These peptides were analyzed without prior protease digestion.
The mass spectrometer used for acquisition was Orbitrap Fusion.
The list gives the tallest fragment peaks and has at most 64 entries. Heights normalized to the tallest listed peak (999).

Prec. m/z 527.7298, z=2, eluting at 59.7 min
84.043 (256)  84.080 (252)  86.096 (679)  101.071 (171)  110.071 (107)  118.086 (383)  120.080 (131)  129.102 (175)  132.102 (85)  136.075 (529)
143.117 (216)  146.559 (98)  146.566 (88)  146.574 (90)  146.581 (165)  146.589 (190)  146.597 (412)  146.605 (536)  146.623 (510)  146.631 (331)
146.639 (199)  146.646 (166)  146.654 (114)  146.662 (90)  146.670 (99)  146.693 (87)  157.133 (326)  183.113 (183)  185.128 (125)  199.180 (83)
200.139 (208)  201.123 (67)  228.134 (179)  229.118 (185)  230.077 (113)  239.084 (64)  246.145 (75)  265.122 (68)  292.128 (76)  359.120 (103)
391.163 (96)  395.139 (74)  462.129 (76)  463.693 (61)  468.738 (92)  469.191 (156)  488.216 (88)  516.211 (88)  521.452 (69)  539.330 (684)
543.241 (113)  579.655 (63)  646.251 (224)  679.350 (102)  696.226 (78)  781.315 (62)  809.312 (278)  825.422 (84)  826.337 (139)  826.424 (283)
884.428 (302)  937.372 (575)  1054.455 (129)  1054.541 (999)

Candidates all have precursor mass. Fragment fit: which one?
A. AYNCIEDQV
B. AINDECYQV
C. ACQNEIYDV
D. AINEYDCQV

Pick B, AINDECYQV.

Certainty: 99%
Peak identities:
ion	m/z
immonium L/I	86.096
b_8	937.372
immonium Y	136.075
y_1	118.086
a_2	157.133
b_7	809.312
b_6	646.251
y_2-NH3	229.118
y_2-H2O	228.134
immonium Q	101.071
precursor	1054.455
b_2	185.128
b_5	543.241
int. NDE	359.120
int. NDEC	462.129
y_2	246.145
int. CYQ	395.139
a_7	781.315